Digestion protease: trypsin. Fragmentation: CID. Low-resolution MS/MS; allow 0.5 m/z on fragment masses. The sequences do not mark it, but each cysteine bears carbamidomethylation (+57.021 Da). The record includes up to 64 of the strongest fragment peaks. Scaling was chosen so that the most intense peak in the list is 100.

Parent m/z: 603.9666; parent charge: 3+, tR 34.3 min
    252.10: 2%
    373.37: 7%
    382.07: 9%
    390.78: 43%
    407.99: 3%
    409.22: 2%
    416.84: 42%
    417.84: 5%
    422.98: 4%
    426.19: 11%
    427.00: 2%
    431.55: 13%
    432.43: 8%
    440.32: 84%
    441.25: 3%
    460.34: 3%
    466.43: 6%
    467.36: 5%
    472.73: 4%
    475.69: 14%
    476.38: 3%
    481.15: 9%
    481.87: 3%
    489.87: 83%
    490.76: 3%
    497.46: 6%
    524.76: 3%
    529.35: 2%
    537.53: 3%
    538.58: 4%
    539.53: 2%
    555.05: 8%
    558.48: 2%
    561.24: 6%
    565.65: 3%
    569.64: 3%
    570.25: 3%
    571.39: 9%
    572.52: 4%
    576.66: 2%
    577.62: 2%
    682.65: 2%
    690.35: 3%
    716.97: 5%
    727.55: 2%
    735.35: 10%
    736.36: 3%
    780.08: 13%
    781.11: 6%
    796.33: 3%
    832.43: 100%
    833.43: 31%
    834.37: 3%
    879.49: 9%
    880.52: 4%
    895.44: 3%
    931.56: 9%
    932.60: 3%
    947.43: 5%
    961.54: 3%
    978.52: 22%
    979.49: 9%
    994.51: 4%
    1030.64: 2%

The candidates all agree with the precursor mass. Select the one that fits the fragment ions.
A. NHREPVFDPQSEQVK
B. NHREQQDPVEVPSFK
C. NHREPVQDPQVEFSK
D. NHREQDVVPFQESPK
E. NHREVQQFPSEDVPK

The answer is D, NHREQDVVPFQESPK. How many b and y ions does each candidate match? 8 for A, 6 for B, 10 for C, 17 for D and 5 for E.

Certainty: 99%
Explained peaks:
252.10: b2
390.78: b6²⁺
416.84: y7²⁺
431.55: b7-H2O²⁺ or b7-NH3²⁺
440.32: b7²⁺
460.34: y4
466.43: y8²⁺
481.15: b8-H2O²⁺ or b8-NH3²⁺
489.87: b8²⁺
571.39: y5-NH3
572.52: y5-NH3 iso1
735.35: y6
736.36: y6 iso1
780.08: y13²⁺
832.43: y7 or b14²⁺
879.49: b7
880.52: b7 iso1
931.56: y8
932.60: y8 iso1
978.52: b8
979.49: b8 iso1
1030.64: y9